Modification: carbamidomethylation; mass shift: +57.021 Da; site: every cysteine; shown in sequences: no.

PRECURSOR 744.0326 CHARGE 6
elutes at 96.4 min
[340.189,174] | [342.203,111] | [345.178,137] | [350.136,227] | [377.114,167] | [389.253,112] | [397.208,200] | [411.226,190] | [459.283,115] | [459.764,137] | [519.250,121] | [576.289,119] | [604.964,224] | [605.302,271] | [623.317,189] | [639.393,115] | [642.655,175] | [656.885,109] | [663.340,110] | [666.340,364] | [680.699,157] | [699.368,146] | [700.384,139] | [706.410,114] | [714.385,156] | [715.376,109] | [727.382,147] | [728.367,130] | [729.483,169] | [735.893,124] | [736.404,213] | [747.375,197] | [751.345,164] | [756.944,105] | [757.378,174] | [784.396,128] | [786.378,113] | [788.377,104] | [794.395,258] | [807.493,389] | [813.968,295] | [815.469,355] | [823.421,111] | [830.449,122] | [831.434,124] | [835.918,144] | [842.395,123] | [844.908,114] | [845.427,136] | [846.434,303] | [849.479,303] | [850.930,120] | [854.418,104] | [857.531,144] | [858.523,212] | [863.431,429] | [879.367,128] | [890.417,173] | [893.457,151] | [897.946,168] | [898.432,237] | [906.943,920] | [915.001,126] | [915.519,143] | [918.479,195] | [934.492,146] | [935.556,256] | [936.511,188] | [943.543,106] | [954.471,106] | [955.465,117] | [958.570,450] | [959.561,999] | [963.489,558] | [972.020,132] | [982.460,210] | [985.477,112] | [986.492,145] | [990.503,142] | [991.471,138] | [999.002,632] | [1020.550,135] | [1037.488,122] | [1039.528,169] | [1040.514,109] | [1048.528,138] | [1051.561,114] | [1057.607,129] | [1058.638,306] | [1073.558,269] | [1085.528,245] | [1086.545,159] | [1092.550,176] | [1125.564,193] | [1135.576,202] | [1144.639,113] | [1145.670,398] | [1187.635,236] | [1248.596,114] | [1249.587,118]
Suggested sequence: DCTPIEYPKPDGQISFDLLSSVALSGTNHEHDQPAHLTLR
Est. probability: 90%
Lower-ranked matches: none
Modifications: only the fixed ones; Intensity explained: 43%; Bonds covered: 18 of 39; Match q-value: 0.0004; Precursor neutral mass: 4458.152 Da; Order not shown by the fragments: D1-T3, P4-Y7, P8-Q13, I14-D17, G26-T27, H29-E30, H31-D32, P34-A35, H36-L37, T38-R40
Annotation:
906.943: y16 2+
999.002: y18 2+
963.489: y17 2+
863.431: y15 2+
807.493: y7
666.340: y18 3+
605.302: y16 3+ M+1
935.556: y8
898.432: y16-NH3 2+
1187.635: y10
350.136: internal SFD
604.964: y16 3+
982.460: b17 2+
1135.576: y21 2+
623.317: internal PKPDGQ
642.655: y17 3+
340.189: internal PIE
757.378: y21 3+
1039.528: y19-H2O 2+
897.946: y16-H2O 2+
377.114: b3
751.345: b13 2+
1086.545: b19-H2O 2+
727.382: y12 2+
699.368: y19 3+
990.503: y18-NH3 2+
1048.528: y19 2+
345.178: internal SSVA
459.764: y8-NH3 2+
728.367: y20 3+
879.367: b7
784.396: y13 2+
842.395: b15-H2O 2+
639.393: y5
389.253: y3
342.203: internal DLL
954.471: y17-H2O 2+
854.418: y15-H2O 2+

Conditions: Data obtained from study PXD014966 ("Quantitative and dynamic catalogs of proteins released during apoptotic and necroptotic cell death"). Sample organism: Homo sapiens. The study maps proteins released by human myeloid cells undergoing TNF-induced apoptosis or necroptosis using label-free proteomics in time-course experiments. These runs are total proteomes of cells treated with vehicle, a caspase inhibitor, or TNF plus a SMAC mimetic for 1 to 7 hours. Recorded for this sample: treatment: vehicle (DMSO); time: 7 h; method: label-free. The proteins had been digested by trypsin. The technique used to fragment the peptides was HCD.